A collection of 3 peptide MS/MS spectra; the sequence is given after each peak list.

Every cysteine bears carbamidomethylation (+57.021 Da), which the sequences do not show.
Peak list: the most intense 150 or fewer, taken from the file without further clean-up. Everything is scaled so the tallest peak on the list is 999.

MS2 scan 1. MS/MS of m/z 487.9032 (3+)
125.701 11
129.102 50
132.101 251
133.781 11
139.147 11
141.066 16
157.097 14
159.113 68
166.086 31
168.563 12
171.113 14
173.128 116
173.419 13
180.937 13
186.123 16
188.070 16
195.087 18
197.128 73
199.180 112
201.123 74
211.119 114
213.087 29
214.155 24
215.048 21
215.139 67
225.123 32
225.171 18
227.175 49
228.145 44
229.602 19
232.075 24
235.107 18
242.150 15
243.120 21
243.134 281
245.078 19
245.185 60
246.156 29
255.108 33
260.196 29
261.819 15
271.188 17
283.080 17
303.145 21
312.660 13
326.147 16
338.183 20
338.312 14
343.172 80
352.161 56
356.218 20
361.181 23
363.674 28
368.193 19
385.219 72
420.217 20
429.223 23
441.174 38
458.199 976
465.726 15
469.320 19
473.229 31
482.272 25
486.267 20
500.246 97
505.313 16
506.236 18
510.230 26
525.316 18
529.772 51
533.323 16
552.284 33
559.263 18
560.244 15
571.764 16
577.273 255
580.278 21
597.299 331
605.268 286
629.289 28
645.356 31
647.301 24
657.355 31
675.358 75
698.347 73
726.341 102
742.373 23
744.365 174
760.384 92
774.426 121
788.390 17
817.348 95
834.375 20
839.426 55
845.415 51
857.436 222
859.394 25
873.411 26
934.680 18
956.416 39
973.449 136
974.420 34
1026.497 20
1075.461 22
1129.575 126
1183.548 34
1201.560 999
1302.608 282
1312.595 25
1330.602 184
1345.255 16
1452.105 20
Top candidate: ARDDFPDRLDEL, probability 0.99
Formula: C62H96N18O23 | Organism: Caenorhabditis elegans | Specificity: one end was not made by the enzyme | Residues the ladder does not order: A1-R2, L9-D10
Annotation: 132.101 = y1 +L, 645.356 = y5, 760.384 = y6 +D, 857.436 = y7 +P, 429.223 = y7^2+, 228.145 = b2 +AR, 343.172 = b3 +D, 458.199 = b4 +D, 229.602 = b4^2+, 605.268 = b5 +F, 817.348 = b7 +PD, 973.449 = b8 +R, 1201.560 = b10 +LD, 1330.602 = b11 +E, 243.134 = y2-H2O, 742.373 = y6-H2O, 839.426 = y7-H2O, 420.217 = y7-H2O^2+, 211.119 = b2-NH3, 326.147 = b3-NH3, 441.174 = b4-NH3, 956.416 = b8-NH3, 1183.548 = b10-H2O, 1312.595 = b11-H2O, 577.273 = a5, 1302.608 = a11, 213.087 = internal PD, 245.078 = internal DE, 385.219 = internal DRL, 482.272 = internal PDRL, 500.246 = internal DRLD, 597.299 = internal PDRLD, 726.341 = internal PDRLDE

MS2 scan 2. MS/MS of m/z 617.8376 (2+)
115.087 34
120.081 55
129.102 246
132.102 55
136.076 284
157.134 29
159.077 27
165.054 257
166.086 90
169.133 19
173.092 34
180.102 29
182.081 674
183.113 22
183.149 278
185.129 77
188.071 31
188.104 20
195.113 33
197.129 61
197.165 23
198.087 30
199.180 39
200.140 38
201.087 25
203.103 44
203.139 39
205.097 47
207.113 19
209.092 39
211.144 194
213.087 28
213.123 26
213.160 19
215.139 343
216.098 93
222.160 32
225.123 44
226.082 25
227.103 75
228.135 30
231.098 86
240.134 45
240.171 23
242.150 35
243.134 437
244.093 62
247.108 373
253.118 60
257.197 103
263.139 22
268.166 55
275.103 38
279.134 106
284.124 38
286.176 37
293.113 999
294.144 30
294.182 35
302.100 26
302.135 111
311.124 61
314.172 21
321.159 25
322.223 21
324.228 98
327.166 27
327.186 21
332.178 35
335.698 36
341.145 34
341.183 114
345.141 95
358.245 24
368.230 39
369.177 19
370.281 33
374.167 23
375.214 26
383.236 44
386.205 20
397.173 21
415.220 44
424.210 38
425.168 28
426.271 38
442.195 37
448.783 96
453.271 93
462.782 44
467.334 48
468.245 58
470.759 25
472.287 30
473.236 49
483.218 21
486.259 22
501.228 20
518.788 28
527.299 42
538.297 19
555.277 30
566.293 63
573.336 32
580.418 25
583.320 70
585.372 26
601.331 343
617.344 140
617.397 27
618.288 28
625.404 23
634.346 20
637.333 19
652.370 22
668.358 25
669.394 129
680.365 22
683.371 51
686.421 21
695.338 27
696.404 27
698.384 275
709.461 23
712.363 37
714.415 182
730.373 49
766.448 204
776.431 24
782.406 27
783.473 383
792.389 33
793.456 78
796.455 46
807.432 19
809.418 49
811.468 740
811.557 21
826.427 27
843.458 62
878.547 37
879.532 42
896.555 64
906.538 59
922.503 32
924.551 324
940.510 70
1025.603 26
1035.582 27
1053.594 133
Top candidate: KKTNEPILEY, probability 0.99
Formula: C56H91N13O18 | Organism: Caenorhabditis elegans | Specificity: one end was not made by the enzyme | Residues the ladder does not order: none
Annotation: 182.081 = y1 +Y, 311.124 = y2 +E, 424.210 = y3 +L, 634.346 = y5 +PI, 257.197 = b2 +KK, 358.245 = b3 +T, 472.287 = b4 +N, 601.331 = b5 +E, 698.384 = b6 +P, 811.468 = b7 +I, 924.551 = b8 +L, 462.782 = b8^2+, 1053.594 = b9 +E, 527.299 = b9^2+, 293.113 = y2-H2O, 240.171 = b2-NH3, 583.320 = b5-H2O, 341.183 = b6-NH3^2+, 793.456 = b7-H2O, 906.538 = b8-H2O, 1035.582 = b9-H2O, 518.788 = b9-NH3^2+, 573.336 = a5, 783.473 = a7, 896.555 = a8, 1025.603 = a9, 183.149 = internal PI-CO, 188.104 = internal TN-CO, 198.087 = internal TN-H2O, 209.092 = internal EP-H2O, 211.144 = internal PI, 215.139 = internal LE-CO, 216.098 = internal TN, 225.123 = internal LE-H2O, 226.082 = internal NE-H2O, 227.103 = internal EP, 243.134 = internal LE, 244.093 = internal NE, 324.228 = internal PIL, 341.145 = internal NEP, 345.141 = internal TNE, 442.195 = internal TNEP, 453.271 = internal EPIL, 473.236 = internal KTNE, 136.076 = Y immonium

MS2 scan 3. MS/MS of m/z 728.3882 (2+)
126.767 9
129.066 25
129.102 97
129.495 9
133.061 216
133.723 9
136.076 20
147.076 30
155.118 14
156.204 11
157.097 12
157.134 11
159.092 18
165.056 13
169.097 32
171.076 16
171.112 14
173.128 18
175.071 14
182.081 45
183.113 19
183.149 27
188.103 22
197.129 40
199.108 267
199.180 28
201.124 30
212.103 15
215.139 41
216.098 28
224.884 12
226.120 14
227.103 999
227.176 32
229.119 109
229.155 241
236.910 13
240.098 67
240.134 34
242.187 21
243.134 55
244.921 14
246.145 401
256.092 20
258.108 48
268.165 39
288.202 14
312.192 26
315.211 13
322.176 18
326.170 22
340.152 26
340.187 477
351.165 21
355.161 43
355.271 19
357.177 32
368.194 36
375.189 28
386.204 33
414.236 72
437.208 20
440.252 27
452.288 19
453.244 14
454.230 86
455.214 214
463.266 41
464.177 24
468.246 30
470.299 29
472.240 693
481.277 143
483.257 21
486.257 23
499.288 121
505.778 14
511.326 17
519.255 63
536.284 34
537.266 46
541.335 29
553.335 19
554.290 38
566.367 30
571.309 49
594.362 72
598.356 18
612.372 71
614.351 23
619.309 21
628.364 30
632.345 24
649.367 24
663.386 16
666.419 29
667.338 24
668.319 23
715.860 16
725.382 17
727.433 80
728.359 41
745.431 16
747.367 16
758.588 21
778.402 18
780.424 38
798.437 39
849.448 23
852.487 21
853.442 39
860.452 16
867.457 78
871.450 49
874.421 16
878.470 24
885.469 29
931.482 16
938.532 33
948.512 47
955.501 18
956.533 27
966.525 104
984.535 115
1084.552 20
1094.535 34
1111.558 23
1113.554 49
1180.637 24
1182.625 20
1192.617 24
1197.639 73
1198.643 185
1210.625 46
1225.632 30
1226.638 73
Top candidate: EQKLIDASVPELN, probability 0.99
Formula: C63H106N16O23 | Organism: Caenorhabditis elegans | Specificity: one end was not made by the enzyme | Residues the ladder does not order: E1-Q2, D6-A7
Annotation: 133.061 = y1 +N, 246.145 = y2 +L, 375.189 = y3 +E, 472.240 = y4 +P, 571.309 = y5 +V, 258.108 = b2 +EQ, 386.204 = b3 +K, 499.288 = b4 +L, 612.372 = b5 +I, 798.437 = b7 +DA, 885.469 = b8 +S, 984.535 = b9 +V, 1210.625 = b11 +PE, 229.119 = y2-NH3, 357.177 = y3-H2O, 454.230 = y4-H2O, 455.214 = y4-NH3, 240.098 = b2-H2O, 368.194 = b3-H2O, 481.277 = b4-H2O, 594.362 = b5-H2O, 780.424 = b7-H2O, 867.457 = b8-H2O, 966.525 = b9-H2O, 1192.617 = b11-H2O, 197.129 = internal VP, 199.108 = internal PE-CO, 199.180 = internal LI-CO, 215.139 = internal EL-CO, 227.103 = internal PE, 227.176 = internal LI, 242.187 = internal KL, 243.134 = internal EL, 322.176 = internal PEL-H2O, 326.170 = internal VPE, 340.187 = internal PEL, 355.271 = internal KLI, 470.299 = internal KLID

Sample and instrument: Sample organism: Caenorhabditis elegans. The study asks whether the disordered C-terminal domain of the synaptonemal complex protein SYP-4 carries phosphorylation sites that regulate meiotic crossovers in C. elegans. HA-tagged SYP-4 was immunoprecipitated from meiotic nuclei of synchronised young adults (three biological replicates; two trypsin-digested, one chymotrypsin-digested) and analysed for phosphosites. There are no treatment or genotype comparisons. Protein cleavage by chymotrypsin.